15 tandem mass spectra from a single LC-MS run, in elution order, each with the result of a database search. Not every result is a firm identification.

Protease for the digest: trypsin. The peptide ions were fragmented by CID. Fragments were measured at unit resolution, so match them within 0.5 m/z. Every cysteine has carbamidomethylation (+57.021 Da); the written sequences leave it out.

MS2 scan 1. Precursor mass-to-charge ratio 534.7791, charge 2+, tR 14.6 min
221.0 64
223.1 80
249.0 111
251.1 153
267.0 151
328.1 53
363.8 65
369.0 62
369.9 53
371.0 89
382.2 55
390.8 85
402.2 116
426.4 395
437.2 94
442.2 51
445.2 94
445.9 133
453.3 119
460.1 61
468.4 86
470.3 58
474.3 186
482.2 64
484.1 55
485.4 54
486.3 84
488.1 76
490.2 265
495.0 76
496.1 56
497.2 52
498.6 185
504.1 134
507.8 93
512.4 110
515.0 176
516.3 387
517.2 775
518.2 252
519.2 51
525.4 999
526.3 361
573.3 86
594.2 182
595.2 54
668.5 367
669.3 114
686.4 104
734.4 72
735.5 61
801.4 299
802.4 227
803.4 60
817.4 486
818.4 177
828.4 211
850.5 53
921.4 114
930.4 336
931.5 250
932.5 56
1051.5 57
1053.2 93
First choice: HEDIVQQAK selected as M+1
Match confidence: secure
Peak assignments: 474.3: y4, 573.3: y5, 686.4: y6, 801.4: y7, 930.4: y8, 267.0: b2, 382.2: b3, 495.0: b4, 594.2: b5, 850.5: b7, 921.4: b8, 328.1: y3-H2O, 249.0: b2-H2O, 525.4: precursor-H2O²⁺, 595.2: b5+i, 931.5: y8+i

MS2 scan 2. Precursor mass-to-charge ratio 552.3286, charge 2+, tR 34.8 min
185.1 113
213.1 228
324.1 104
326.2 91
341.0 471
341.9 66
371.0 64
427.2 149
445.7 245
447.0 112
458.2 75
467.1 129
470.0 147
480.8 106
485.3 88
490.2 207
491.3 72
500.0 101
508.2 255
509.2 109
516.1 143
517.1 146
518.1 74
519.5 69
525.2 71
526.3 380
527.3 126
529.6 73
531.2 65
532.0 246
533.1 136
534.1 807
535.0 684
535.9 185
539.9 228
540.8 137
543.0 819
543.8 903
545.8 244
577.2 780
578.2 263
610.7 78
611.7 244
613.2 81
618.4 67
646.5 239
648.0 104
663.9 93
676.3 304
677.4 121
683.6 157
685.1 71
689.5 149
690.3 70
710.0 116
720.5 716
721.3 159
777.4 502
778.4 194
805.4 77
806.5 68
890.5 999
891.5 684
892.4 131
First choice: IVLTVSNAASK selected as M+1
Match confidence: secure
Peak assignments: 490.2: y5, 577.2: y6, 676.3: y7, 777.4: y8, 890.5: y9, 445.7: y9²⁺, 213.1: b2, 326.2: b3, 427.2: b4, 526.3: b5, 185.1: a2, 543.0: precursor-H2O²⁺, 543.8: precursor-NH3²⁺, 491.3: y5+i, 527.3: b5+i, 578.2: y6+i, 677.4: y7+i, 778.4: y8+i, 891.5: y9+i

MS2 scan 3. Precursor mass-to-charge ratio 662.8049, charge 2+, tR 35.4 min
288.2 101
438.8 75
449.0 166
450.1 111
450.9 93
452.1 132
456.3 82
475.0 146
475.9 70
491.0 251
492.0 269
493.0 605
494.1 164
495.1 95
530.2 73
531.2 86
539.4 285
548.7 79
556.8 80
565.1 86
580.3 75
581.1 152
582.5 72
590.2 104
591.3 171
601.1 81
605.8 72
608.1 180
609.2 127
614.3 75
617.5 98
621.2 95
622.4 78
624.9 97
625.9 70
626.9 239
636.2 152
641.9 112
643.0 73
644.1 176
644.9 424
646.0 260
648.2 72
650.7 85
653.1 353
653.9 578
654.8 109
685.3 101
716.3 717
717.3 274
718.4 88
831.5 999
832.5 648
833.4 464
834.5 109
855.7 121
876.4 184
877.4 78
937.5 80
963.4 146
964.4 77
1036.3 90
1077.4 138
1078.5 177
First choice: FVNSCPDTDLR selected as M+1
Match confidence: secure
Peak assignments: 288.2: y2, 716.3: y6, 876.4: y7, 438.8: y7²⁺, 963.4: y8, 1077.4: y9, 539.4: y9²⁺, 608.1: b5, 1036.3: b9, 530.2: y9-H2O²⁺, 590.2: b5-H2O, 591.3: b5-NH3, 653.1: precursor-H2O²⁺, 717.3: y6+i, 877.4: y7+i, 964.4: y8+i

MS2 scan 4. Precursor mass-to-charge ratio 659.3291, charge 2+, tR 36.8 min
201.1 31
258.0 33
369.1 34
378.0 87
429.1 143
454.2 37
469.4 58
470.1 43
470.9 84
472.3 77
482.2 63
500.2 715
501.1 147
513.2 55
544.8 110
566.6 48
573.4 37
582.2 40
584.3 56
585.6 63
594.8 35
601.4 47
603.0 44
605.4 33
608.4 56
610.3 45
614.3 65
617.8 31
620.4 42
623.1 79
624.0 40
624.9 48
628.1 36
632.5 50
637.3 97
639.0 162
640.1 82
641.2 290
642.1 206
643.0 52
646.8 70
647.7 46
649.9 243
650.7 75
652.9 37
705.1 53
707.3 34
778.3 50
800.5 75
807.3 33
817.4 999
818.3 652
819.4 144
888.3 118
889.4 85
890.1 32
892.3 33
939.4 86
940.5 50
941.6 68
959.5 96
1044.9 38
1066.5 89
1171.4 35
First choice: DIEAAPPGGGYAAK selected as M+1
Match confidence: secure
Peak assignments: 817.4: y9, 888.3: y10, 959.5: y11, 544.8: y12²⁺, 601.4: y13²⁺, 429.1: b4, 500.2: b5, 482.2: b5-H2O, 472.3: a5, 649.9: precursor-H2O²⁺, 501.1: b5+i, 818.3: y9+i, 889.4: y10+i

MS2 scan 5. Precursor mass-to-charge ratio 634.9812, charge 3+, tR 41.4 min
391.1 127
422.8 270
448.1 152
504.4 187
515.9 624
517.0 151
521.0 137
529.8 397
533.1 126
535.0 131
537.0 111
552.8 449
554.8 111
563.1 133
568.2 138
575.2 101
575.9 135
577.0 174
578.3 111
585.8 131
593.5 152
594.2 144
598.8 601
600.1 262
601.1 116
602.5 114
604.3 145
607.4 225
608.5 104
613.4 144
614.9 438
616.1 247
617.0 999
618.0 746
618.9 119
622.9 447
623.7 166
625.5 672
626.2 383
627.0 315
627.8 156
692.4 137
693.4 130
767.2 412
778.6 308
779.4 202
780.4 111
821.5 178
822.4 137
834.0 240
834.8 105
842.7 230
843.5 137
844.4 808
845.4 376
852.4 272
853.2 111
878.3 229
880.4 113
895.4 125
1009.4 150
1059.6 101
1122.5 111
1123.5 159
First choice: FAQYEQKYPEDAATLK selected as M+1
Match confidence: secure
Peak assignments: 844.4: y8, 422.8: y8²⁺, 504.4: y9²⁺, 568.2: y10²⁺, 778.6: y13²⁺, 767.2: b6, 895.4: b7, 448.1: b7²⁺, 529.8: b8²⁺, 578.3: b9²⁺, 845.4: y8+i

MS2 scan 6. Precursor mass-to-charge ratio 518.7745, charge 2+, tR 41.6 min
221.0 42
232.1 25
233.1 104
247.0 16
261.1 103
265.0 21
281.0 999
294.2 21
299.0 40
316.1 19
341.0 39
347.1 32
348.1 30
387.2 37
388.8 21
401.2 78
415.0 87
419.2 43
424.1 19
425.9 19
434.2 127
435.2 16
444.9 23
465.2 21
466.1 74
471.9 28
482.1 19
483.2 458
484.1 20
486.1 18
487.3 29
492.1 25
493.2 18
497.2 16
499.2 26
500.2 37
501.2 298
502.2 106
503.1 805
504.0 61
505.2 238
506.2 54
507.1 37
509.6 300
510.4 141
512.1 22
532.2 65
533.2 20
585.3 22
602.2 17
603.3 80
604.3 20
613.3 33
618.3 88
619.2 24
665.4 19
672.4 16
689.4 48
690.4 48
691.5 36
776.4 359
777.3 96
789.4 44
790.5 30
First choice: FLSALASN[Deamidated]GR
Match confidence: probable
Peak assignments: 232.1: y2, 347.1: y3, 434.2: y4, 505.2: y5, 618.3: y6, 689.4: y7, 776.4: y8, 261.1: b2, 419.2: b4, 532.2: b5, 603.3: b6, 690.4: b7, 487.3: y5-H2O, 401.2: b4-H2O, 585.3: b6-H2O, 233.1: a2, 509.6: precursor-H2O²⁺, 435.2: y4+i, 506.2: y5+i, 533.2: b5+i, 604.3: b6+i, 619.2: y6+i, 777.3: y8+i

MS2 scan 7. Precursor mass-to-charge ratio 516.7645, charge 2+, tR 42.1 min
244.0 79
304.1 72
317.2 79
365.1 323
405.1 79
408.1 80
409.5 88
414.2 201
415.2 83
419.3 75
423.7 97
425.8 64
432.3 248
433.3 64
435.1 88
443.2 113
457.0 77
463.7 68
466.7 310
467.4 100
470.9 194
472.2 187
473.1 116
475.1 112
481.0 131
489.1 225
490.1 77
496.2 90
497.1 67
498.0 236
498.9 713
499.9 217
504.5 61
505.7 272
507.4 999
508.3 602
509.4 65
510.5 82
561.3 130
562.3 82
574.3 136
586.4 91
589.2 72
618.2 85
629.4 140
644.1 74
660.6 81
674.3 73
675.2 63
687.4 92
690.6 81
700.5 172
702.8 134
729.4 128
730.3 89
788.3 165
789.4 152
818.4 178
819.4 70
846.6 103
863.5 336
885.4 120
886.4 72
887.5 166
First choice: DQNIM[Oxidation]PGIK selected as M+1
Match confidence: probable
Peak assignments: 317.2: y3, 414.2: y4, 561.3: y5, 674.3: y6, 788.3: y7, 244.0: b2, 618.2: b5, 885.4: b8, 507.4: precursor-H2O²⁺, 886.4: b8+i

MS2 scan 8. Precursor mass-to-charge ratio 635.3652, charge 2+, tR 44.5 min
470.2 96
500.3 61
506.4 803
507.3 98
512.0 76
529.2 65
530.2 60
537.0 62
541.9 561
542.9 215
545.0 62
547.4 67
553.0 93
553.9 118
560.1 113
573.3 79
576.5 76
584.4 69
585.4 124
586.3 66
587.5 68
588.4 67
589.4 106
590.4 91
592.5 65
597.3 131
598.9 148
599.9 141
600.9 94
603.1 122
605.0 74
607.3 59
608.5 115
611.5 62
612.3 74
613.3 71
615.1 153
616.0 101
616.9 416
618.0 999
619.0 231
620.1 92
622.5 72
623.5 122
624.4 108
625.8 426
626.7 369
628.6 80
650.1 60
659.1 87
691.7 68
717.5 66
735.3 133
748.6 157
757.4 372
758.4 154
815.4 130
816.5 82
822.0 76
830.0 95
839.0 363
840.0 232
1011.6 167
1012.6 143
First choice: VSAPVGQELQLK selected as M+1
Match confidence: uncertain
Peak assignments: 815.4: y7, 1011.6: y9, 506.4: y9²⁺, 541.9: y10²⁺, 585.4: y11²⁺, 612.3: y5-H2O, 625.8: precursor-H2O²⁺, 816.5: y7+i

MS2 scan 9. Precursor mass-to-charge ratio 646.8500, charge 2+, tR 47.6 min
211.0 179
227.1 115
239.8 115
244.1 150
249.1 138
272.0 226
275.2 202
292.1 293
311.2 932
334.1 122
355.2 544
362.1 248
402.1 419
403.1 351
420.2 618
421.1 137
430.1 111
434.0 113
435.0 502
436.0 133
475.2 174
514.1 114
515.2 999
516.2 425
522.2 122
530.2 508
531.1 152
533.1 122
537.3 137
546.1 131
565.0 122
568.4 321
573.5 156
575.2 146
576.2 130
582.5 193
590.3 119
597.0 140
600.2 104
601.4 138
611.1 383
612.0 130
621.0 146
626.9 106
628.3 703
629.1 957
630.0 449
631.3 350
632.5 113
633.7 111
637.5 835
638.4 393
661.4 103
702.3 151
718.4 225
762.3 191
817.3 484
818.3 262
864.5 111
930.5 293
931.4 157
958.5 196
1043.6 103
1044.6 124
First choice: TFLIDATPAQSK selected as M+1
Match confidence: secure
Peak assignments: 530.2: y5, 631.3: y6, 702.3: y7, 817.3: y8, 1043.6: y10, 522.2: y10²⁺, 249.1: b2, 475.2: b4, 590.3: b5, 661.4: b6, 762.3: b7, 334.1: a3, 362.1: y3 or b3, 930.5: y9 or b9, 637.5: precursor-H2O²⁺, 531.1: y5+i, 632.5: y6+i, 818.3: y8+i

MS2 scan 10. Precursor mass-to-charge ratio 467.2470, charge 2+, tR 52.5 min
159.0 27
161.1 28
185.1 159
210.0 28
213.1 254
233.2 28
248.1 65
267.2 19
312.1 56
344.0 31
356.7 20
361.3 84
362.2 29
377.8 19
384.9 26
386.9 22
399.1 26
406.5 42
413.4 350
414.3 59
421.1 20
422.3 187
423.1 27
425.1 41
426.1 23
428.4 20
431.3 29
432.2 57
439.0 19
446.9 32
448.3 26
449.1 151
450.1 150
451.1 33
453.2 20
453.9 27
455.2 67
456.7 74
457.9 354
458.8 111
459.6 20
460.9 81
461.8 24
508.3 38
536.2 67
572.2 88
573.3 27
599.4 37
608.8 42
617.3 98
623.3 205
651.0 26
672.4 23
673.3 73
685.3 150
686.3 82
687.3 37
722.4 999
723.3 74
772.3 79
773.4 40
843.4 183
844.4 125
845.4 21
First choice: APGQAFLSAA selected as M+1
Match confidence: secure
Peak assignments: 161.1: y2, 248.1: y3, 361.3: y4, 508.3: y5, 572.2: b6, 685.3: b7, 772.3: b8, 843.4: b9, 457.9: precursor-H2O²⁺, 362.2: y4+i, 573.3: b6+i, 686.3: b7+i, 773.4: b8+i

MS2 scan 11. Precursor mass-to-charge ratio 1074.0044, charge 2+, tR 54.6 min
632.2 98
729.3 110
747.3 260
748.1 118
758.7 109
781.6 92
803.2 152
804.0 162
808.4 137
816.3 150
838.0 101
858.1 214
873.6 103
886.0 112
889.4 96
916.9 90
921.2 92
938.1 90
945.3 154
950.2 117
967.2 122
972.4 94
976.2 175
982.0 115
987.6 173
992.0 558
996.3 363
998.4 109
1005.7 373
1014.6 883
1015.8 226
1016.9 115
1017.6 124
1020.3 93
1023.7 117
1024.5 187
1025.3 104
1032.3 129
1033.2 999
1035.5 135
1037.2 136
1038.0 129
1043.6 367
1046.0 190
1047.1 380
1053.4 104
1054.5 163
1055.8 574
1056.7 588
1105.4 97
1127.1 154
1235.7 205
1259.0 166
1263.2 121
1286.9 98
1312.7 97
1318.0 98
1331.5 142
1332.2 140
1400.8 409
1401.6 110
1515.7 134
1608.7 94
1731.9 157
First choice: FTHFVDPAGASSGGPSGASPSLT
Match confidence: probable
Peak assignments: 873.6: y10, 1017.6: y12, 1400.8: y17, 950.2: y21²⁺, 747.3: b6, 972.4: b9, 1043.6: b10, 1331.5: b14, 1014.6: b22²⁺, 729.3: b6-H2O, 632.2: y7 or b5, 816.3: y9 or a7, 1515.7: y18 or b16, 1401.6: y17+i

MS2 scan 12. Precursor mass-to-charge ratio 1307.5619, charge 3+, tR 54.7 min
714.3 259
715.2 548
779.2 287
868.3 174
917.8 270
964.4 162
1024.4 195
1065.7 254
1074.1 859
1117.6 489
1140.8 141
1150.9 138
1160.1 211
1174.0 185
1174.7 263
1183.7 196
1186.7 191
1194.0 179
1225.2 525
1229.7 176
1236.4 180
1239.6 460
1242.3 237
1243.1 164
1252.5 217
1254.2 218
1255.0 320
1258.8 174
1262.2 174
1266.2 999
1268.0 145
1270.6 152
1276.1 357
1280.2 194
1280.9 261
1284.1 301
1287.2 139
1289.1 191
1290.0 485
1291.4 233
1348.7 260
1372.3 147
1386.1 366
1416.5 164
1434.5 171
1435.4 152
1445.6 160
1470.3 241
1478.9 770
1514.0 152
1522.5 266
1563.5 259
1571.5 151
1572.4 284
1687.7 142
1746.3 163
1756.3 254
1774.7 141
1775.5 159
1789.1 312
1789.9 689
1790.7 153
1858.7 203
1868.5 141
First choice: ADDEEFADAGETGYSESPSQGVDGASPSSSTGTSSN[Deamidated]VPVK
Match confidence: favoured
Peak assignments: 1348.7: y14, 917.8: y20²⁺, 1074.1: y23²⁺, 1117.6: y24²⁺, 1386.1: y29²⁺, 1478.9: y31²⁺, 1572.4: y33²⁺, 1746.3: y36²⁺, 964.4: b9, 1687.7: b16, 1774.7: b17, 1287.2: b26²⁺, 1789.9: b37²⁺, 714.3: y7-NH3, 1470.3: y31-H2O²⁺, 1775.5: b17+i

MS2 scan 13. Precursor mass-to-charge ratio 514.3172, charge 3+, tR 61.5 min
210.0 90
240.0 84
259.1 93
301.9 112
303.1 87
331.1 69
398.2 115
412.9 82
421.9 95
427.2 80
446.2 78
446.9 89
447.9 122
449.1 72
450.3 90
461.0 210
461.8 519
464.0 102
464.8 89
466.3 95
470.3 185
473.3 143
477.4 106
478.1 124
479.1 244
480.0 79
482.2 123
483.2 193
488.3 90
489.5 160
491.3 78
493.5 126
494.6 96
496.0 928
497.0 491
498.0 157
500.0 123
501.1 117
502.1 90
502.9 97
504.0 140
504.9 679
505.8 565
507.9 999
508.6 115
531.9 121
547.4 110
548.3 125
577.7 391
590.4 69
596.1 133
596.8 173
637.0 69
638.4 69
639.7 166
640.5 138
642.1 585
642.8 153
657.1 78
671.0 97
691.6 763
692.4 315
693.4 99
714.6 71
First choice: GTVEITIPVELIKK selected as M+1
Match confidence: secure
Peak assignments: 470.3: y8²⁺, 577.7: y10²⁺, 642.1: y11²⁺, 691.6: y12²⁺, 714.6: b7, 482.2: b5-H2O, 507.9: precursor-H2O³⁺

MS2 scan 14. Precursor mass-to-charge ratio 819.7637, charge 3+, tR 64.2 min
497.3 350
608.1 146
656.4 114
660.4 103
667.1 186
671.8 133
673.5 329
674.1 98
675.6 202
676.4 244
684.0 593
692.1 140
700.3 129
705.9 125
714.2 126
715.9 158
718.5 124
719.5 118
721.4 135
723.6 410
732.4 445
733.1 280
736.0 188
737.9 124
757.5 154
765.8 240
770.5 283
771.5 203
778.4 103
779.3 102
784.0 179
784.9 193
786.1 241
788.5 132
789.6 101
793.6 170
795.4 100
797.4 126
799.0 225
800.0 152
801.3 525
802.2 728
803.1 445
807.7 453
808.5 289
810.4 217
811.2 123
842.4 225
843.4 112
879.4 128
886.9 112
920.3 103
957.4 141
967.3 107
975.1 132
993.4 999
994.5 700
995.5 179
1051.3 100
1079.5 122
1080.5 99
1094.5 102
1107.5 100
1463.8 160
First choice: IEILGTNTPTAPAALPTNNGTYAR selected as M+1
Match confidence: probable
Peak assignments: 795.4: y7, 993.4: y9, 497.3: y9²⁺, 673.5: y13²⁺, 807.7: y16²⁺, 1051.3: y21²⁺, 1107.5: y22²⁺, 842.4: b8, 1463.8: b15, 732.4: b15²⁺, 778.4: y7-NH3, 1094.5: b11-NH3, 667.1: b14-H2O²⁺, 723.6: b15-H2O²⁺, 879.4: y8-NH3 or b18-H2O²⁺, 843.4: b8+i

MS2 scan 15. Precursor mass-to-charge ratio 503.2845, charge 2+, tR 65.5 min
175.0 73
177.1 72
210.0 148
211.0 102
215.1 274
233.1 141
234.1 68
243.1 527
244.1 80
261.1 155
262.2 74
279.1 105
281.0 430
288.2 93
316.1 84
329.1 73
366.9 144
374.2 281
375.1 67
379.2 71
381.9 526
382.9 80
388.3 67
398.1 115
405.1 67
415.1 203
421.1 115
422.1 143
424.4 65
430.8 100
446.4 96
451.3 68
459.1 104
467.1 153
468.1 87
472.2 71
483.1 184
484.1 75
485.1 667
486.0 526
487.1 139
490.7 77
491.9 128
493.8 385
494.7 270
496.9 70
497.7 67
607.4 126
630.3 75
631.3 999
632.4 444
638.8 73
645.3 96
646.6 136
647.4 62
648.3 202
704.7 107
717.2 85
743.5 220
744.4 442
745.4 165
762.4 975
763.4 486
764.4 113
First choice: LEMPFVLR selected as M+1
Match confidence: probable
Peak assignments: 175.0: y1, 288.2: y2, 631.3: y5, 316.1: y5²⁺, 762.4: y6, 381.9: y6²⁺, 446.4: y7²⁺, 243.1: b2, 374.2: b3, 717.2: b6, 215.1: a2, 493.8: precursor-H2O²⁺, 375.1: b3+i, 632.4: y5+i, 763.4: y6+i